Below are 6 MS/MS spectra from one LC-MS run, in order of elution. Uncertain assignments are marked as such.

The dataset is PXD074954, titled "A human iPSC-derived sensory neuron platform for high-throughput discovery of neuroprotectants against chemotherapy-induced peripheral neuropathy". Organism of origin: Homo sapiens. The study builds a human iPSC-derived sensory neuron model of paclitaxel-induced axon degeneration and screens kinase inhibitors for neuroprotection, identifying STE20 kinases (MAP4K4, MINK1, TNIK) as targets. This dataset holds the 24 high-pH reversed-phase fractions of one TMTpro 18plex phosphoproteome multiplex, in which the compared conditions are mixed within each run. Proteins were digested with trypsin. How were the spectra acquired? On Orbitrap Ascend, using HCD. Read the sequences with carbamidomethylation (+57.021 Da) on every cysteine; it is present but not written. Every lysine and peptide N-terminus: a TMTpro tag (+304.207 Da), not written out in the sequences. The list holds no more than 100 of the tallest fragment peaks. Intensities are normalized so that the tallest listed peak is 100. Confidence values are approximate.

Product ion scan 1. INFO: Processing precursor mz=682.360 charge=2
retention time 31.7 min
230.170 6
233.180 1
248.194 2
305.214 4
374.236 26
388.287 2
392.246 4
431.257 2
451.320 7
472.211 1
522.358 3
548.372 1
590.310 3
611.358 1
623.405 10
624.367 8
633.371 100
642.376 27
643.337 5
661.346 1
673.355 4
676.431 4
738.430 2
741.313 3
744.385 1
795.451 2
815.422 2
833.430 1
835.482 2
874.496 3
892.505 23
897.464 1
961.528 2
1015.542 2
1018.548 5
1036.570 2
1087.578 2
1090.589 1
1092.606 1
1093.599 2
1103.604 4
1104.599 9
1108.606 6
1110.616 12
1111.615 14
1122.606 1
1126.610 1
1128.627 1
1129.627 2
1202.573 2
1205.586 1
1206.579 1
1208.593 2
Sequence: S[Phospho]PGDTAK, 0.99
Modified residues: phosphorylation on S1
Elemental formula: C43[13C]14H97N10[15N]4O21P
Monoisotopic mass: 1362.7041 Da
Matched intensity: 50%
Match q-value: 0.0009
Residues whose order the peaks leave open: none
Identified fragments: 451.320 -> y1, 522.358 -> y2, 623.405 -> y3, 738.430 -> y4, 795.451 -> y5, 892.505 -> y6, 472.211 -> b1, 741.313 -> b4, 874.496 -> y6-H2O, 643.337 -> b4-H3PO4, 744.385 -> b5-H3PO4, 815.422 -> b6-H3PO4, 633.371 -> parent-H3PO4(2+), 673.355 -> parent-H2O(2+), 305.214 -> intact tag

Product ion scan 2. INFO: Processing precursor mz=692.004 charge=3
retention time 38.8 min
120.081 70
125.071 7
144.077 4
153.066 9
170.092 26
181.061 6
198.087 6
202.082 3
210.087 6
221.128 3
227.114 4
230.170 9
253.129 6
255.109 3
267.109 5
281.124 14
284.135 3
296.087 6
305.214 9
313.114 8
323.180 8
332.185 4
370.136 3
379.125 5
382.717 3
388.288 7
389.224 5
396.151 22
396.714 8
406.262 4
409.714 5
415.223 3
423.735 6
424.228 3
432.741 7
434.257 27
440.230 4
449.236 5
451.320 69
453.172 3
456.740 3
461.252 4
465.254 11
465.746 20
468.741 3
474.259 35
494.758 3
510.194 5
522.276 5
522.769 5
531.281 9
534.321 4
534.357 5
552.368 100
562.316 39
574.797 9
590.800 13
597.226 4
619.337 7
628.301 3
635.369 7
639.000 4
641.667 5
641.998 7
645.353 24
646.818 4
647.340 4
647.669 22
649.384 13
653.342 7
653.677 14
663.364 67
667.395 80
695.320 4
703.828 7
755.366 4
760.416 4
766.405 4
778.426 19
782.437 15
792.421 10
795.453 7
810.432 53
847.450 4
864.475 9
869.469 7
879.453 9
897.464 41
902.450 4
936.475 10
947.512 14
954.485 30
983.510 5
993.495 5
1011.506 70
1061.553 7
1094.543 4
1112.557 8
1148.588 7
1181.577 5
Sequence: EQTFSGGTS[Phospho]QDTK, 0.99
Modified residues: phosphorylation on S9
Elemental formula: C72[13C]14H139N18[15N]4O34P
Monoisotopic mass: 2072.9913 Da
Matched intensity: 64%
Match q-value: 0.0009
Residues whose order the peaks leave open: none
Identified fragments: 451.320 -> y1, 552.368 -> y2, 667.395 -> y3, 795.453 -> y4, 434.257 -> b1, 562.316 -> b2, 663.364 -> b3, 810.432 -> b4, 897.464 -> b5, 954.485 -> b6, 1011.506 -> b7, 1112.557 -> b8, 534.357 -> y2-H2O, 649.384 -> y3-H2O, 778.426 -> y4-NH3, 389.224 -> y4-H2O(2+), 864.475 -> y5-H3PO4, 432.741 -> y5-H3PO4(2+), 645.353 -> b3-H2O, 792.421 -> b4-H2O, 879.453 -> b5-H2O, 936.475 -> b6-H2O, 993.495 -> b7-H2O, 1094.543 -> b8-H2O, 1181.577 -> b9-H3PO4, 406.262 -> a1, 534.321 -> a2, 635.369 -> a3, 782.437 -> a4, 869.469 -> a5, 983.510 -> a7, 202.082 -> int(SGG), 120.081 -> imm F, 305.214 -> intact tag

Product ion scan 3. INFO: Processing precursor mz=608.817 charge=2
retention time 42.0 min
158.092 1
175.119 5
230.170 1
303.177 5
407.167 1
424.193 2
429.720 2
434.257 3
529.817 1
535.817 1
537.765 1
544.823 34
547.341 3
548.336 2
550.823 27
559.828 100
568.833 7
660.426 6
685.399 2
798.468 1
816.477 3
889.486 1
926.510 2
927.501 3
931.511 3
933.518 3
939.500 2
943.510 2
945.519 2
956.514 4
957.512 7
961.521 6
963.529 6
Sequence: ELLSS[Phospho]QR, 0.60; else ELLS[Phospho]SQR, 0.40
Identified fragments (first sequence): 175.119 -> y1, 303.177 -> y2, 434.257 -> b1, 547.341 -> b2, 660.426 -> b3, 158.092 -> y1-NH3, 685.399 -> y6-H3PO4, 816.477 -> b5-H3PO4, 559.828 -> parent-H3PO4(2+)

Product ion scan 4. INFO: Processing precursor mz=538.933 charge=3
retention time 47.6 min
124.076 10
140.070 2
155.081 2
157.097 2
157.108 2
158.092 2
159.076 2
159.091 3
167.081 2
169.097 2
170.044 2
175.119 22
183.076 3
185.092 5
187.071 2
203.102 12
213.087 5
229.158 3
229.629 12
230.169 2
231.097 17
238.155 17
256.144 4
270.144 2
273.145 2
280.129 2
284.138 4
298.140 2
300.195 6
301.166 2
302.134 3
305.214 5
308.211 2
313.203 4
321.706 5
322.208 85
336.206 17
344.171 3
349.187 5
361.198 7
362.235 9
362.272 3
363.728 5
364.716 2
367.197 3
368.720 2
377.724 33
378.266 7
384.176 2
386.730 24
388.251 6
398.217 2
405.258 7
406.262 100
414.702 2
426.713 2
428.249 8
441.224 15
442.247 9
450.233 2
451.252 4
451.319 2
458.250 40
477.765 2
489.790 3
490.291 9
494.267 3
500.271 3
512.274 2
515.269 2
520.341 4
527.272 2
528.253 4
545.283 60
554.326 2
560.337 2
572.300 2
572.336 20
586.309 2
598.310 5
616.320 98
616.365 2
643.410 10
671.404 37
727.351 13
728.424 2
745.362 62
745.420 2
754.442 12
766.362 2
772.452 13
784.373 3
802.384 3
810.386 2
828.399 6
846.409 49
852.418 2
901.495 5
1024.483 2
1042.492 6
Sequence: TPS[Phospho]VTEASPWR, 0.98
Modified residues: phosphorylation on S3
Elemental formula: C62[13C]7H109N16[15N]2O24P
Monoisotopic mass: 1613.7775 Da
Matched intensity: 63%
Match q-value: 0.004
Residues whose order the peaks leave open: P2-V4
Identified fragments: 175.119 -> y1, 361.198 -> y2, 458.250 -> y3, 229.629 -> y3(2+), 545.283 -> y4, 273.145 -> y4(2+), 616.320 -> y5, 745.362 -> y6, 846.409 -> y7, 406.262 -> b1, 157.108 -> y1-H2O, 158.092 -> y1-NH3, 344.171 -> y2-NH3, 441.224 -> y3-NH3, 527.272 -> y4-H2O, 528.253 -> y4-NH3, 598.310 -> y5-H2O, 727.351 -> y6-H2O, 828.399 -> y7-H2O, 414.702 -> y7-H2O(2+), 572.336 -> b3-H3PO4, 671.404 -> b4-H3PO4, 772.452 -> b5-H3PO4, 852.418 -> b5-H2O, 901.495 -> b6-H3PO4, 378.266 -> a1, 157.097 -> int(SP-CO), 159.076 -> int(AS), 167.081 -> int(SP-H2O), 185.092 -> int(SP), 203.102 -> int(TE-CO), 213.087 -> int(TE-H2O), 231.097 -> int(TE), 256.144 -> int(PW-CO), 284.138 -> int(PW), 302.134 -> int(TEA), 159.091 -> imm W, 305.214 -> intact tag

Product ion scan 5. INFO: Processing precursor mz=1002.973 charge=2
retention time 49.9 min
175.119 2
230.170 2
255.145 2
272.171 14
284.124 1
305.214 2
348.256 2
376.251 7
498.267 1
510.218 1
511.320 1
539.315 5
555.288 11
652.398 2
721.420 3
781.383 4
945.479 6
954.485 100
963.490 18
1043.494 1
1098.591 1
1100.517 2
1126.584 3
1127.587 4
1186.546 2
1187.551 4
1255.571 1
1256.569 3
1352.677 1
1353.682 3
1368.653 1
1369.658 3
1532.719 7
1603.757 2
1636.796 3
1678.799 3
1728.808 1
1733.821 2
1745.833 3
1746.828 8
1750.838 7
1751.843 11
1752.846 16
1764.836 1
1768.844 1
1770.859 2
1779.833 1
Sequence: AYLS[Phospho]SGGGFPEGPEPR, 0.98
Modified residues: phosphorylation on S4
Elemental formula: C80[13C]7H131N20[15N]2O30P
Monoisotopic mass: 2003.9315 Da
Matched intensity: 25%
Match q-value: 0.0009
Residues whose order the peaks leave open: S5-F9, P10-E11, P13-E14
Identified fragments: 175.119 -> y1, 272.171 -> y2, 498.267 -> y4, 555.288 -> y5, 781.383 -> y7, 1186.546 -> y12, 376.251 -> b1, 539.315 -> b2, 652.398 -> b3, 255.145 -> y2-NH3, 1255.571 -> y13-H3PO4, 1368.653 -> y14-H3PO4, 721.420 -> b4-H3PO4, 1126.584 -> b9-H3PO4, 1352.677 -> b11-H3PO4, 348.256 -> a1, 511.320 -> a2, 284.124 -> int(PEG), 510.218 -> int(PEGPE), 305.214 -> intact tag, 1127.587 -> b9-H3PO4 13C

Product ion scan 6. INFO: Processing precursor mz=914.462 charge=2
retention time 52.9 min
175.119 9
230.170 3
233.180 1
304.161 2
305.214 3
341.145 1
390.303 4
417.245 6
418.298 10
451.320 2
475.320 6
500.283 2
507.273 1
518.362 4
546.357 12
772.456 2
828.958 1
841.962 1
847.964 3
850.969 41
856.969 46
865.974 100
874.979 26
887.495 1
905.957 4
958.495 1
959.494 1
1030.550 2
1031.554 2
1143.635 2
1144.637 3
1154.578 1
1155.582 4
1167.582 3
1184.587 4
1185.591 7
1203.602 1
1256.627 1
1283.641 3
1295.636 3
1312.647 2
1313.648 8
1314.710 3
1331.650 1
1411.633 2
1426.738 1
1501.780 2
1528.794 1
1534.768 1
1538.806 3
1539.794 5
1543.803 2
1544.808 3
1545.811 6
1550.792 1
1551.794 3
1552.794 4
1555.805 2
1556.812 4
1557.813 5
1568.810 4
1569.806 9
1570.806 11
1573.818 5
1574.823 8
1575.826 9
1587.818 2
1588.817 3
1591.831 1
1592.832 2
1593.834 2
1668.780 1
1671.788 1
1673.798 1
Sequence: LGAPENSGIST[Phospho]LER, 0.75; else LGAPENSGIS[Phospho]TLER, 0.20
Identified fragments (first sequence): 175.119 -> y1, 304.161 -> y2, 417.245 -> y3, 418.298 -> b1, 475.320 -> b2, 546.357 -> b3, 772.456 -> b5, 1030.550 -> b8, 1143.635 -> b9, 500.283 -> y4-H3PO4, 958.495 -> y9-H3PO4, 1184.587 -> y11-H3PO4, 1312.647 -> y13-H3PO4, 390.303 -> a1, 518.362 -> a3, 905.957 -> parent-NH3(2+), 305.214 -> intact tag, 1031.554 -> b8 13C